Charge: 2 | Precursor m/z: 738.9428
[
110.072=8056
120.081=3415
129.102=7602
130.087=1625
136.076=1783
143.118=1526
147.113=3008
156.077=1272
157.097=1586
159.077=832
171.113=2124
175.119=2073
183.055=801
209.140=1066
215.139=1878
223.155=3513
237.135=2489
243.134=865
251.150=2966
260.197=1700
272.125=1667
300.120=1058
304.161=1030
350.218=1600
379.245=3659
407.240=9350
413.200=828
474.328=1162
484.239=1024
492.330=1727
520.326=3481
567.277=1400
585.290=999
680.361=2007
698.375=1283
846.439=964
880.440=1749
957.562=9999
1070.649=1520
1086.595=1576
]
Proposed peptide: AVVHIPSDLATLLK
ID confidence: probable
Runners-up: none found
Modifications: none
Precursor mass error: -0.1 ppm
Backbone bonds with an ion: 6 of 13
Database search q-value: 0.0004
Measured neutral mass: 1475.871 Da
Order not fixed by the main ion series: A1-V2, V3-H4, P6-A10, T11-L12
What each peak is:
y1: 147.113
y2: 260.197
y4: 474.328
y9: 957.562
y10: 1070.649
b2: 171.113
b4: 407.240
b5: 520.326
y1-18: 129.102
y1-17: 130.087
b11-18: 1086.595
a2: 143.118
a4: 379.245
a5: 492.330
internal VH-28: 209.140
internal TL: 215.139
internal HI-28: 223.155
internal VH: 237.135
internal HI: 251.150
internal PSD: 300.120
internal VHI: 350.218
internal PSDLA: 484.239
internal PSDLAT: 585.290
imm H: 110.072

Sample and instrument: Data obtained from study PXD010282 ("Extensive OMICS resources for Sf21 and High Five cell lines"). The study covers Spodoptera frugiperda and Trichoplusia ni. Recorded for this sample: strain: Sf21; material: cells; extract: tryptic peptides, high pH reversed-phase prefractionated; method: MaxQuant Andromeda peak list, HCD FTMS. Peptides were produced with trypsin as the protease. Processing: isotope clusters collapsed and converted to charge 1; other peaks left as measured.